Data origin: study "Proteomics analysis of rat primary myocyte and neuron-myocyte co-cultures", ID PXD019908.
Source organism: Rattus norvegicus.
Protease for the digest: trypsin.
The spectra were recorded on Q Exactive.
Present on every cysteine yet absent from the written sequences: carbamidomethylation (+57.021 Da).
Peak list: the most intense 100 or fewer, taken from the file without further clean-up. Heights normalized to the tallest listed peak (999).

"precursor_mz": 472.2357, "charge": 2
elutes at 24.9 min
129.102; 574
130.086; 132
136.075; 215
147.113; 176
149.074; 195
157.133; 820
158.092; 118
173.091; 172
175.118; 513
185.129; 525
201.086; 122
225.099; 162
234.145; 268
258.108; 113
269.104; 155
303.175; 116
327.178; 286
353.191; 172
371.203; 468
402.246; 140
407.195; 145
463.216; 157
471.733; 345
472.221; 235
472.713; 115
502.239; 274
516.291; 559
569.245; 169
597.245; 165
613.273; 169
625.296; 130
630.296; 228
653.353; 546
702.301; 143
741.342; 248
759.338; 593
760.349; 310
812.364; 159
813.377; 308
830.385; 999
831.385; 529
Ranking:
  IAEQMHSK [secure, 99%]
Calculated monoisotopic mass: 942.4593 Da
Share of listed intensity explained: 59%
Bonds covered: 7 of 7
Source protein: ATP-dependent 6-phosphofructokinase, platelet type (Pfkp, P47860)
Residues: 491-498
Species: Rattus norvegicus
Measured neutral mass: 942.457 Da
Order not fixed by the main ion series: none
Peak labels: 129.102 = y1-H2O; 130.086 = y1-NH3; 147.113 = y1; 157.133 = a2; 173.091 = internal AE-CO; 185.129 = b2; 201.086 = internal AE; 225.099 = internal HS; 234.145 = y2; 258.108 = internal EQ; 269.104 = internal MH; 353.191 = y3-H2O; 371.203 = y3; 502.239 = y4; 613.273 = y5-NH3; 630.296 = y5; 741.342 = y6-H2O; 759.338 = y6; 812.364 = y7-H2O; 830.385 = y7; 831.385 = y7 iso1